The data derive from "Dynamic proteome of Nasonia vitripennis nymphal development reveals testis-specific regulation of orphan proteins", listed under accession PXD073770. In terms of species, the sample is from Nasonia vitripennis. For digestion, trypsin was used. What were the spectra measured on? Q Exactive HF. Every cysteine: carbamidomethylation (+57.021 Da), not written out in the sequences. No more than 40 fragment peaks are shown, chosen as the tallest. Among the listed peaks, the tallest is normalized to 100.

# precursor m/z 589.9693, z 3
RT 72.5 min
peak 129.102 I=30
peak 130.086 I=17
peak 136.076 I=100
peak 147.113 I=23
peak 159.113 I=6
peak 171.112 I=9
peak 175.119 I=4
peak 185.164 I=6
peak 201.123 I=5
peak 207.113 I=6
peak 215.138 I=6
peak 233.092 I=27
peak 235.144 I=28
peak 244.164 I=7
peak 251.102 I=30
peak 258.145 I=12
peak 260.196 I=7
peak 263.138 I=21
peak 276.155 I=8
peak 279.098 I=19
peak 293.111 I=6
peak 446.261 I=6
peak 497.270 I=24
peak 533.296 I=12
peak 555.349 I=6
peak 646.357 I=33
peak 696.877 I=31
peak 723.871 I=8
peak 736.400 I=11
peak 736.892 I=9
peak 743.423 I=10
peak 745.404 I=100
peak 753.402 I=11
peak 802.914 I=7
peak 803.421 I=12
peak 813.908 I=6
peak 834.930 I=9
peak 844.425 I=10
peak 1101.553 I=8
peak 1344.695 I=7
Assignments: 136.076: imm(Y); 745.404: y14²⁺; 646.357: y12²⁺; 696.877: y13²⁺; 129.102: y1-H2O; 251.102: a2; 497.270: y14³⁺; 147.113: y1; 279.098: b2; 130.086: y1-NH3; 533.296: y5; 803.421: y15²⁺+i; 258.145: y2-H2O; 736.400: y14-H2O²⁺; 736.892: y14-NH3²⁺; 171.112: int. AV; 276.155: y2; 802.914: y15²⁺; 446.261: y4; 201.123: int. IS
Proposed peptide: YDPTGFRDAVISGLEK (prob. 0.99)
Calculated mass: 1766.8839 Da
Mass error: +1.2 ppm
Cleavages seen: 8 of 15
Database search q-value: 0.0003
From protein: W2 domain-containing protein (100115368, A0A7M7LUF7)
Position in protein: 26-41
Protein's organism: Nasonia vitripennis
Observed mass: 1766.886 Da
Order taken from the database: G5-I11, G13-L14